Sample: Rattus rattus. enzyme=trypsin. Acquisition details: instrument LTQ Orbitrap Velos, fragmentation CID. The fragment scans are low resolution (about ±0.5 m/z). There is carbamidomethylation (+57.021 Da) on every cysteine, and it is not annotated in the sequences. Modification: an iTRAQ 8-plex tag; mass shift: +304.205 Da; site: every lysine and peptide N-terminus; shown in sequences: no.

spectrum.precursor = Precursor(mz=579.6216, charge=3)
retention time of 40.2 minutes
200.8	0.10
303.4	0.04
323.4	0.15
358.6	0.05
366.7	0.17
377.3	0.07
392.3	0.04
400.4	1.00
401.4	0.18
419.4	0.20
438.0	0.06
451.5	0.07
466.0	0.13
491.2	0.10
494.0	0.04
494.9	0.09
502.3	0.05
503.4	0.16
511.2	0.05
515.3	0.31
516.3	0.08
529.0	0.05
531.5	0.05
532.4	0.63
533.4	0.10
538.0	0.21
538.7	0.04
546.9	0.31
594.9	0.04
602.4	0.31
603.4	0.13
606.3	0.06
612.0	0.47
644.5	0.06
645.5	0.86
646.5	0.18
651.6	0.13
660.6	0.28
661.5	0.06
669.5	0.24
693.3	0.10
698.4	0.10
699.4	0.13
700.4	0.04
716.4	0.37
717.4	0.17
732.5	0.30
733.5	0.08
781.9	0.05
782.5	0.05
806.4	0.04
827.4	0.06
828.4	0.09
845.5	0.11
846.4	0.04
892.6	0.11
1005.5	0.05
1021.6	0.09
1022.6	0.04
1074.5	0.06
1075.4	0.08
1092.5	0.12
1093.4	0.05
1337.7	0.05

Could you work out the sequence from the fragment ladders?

The precursor at m/z 579.6216, charge 3+, has a neutral mass of 1735.843 Da.

y series, C-terminal end first, starting from the mass of water plus a proton (19.018):
y? 303.4: +284.4 = possibly F + H, or H + M(+15.99), or Q + R
y? 400.4: +97.0 = P
y? 515.3: +114.9 = D
y? 602.4: +87.1 = S
y? 716.4: +114.0 = N
y? 845.5: +129.1 = E
y? 1005.5: +160.0 = C(+57.02)
y? 1092.5: +87.0 = S
MH+ minus the last y ion: 644.4 = residues not identified by this step

Take a proton (1.007) as the start and read the b series from the N-terminus:
b1 419.4: +418.4 = N with the terminal +304.21
b2 532.4: +113.0 = L/I
b3 645.5: +113.1 = L/I
b4 732.5: +87.0 = S
b5 892.6: +160.1 = C(+57.02)
b6 1021.6: +129.0 = E
b? 1337.7: +316.1 = possibly C(+57.02) + R

That gives NLLSCENSDP{284.4}; these steps do not settle the rest. Read L as L or I.

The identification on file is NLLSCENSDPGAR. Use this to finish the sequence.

Gap 284.4 -> GAR (284.160)
Total: 1735.847 Da calculated, 1735.843 Da from the precursor.

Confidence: 0.99
Peak identities: {"303.4": "y3", "400.4": "y4", "200.8": "y4++", "515.3": "y5", "602.4": "y6", "716.4": "y7", "845.5": "y8", "1005.5": "y9", "503.4": "y9++", "1092.5": "y10", "546.9": "y10++", "419.4": "b1", "532.4": "b2", "645.5": "b3", "323.4": "b3++", "732.5": "b4", "892.6": "b5", "1021.6": "b6", "612.0": "b8++", "1337.7": "b9", "669.5": "b9++", "781.9": "b12++", "698.4": "y7-H2O", "699.4": "y7-NH3", "827.4": "y8-H2O", "828.4": "y8-NH3", "1074.5": "y10-H2O", "538.0": "y10-H2O++", "502.3": "b6-H2O++", "401.4": "y4 iso1", "516.3": "y5 iso1", "533.4": "b2 iso1", "646.5": "b3 iso1", "700.4": "y7-NH3 iso1", "717.4": "y7 iso1", "733.5": "b4 iso1", "846.4": "y8 iso1", "1022.6": "b6 iso1", "1093.4": "y10 iso1"}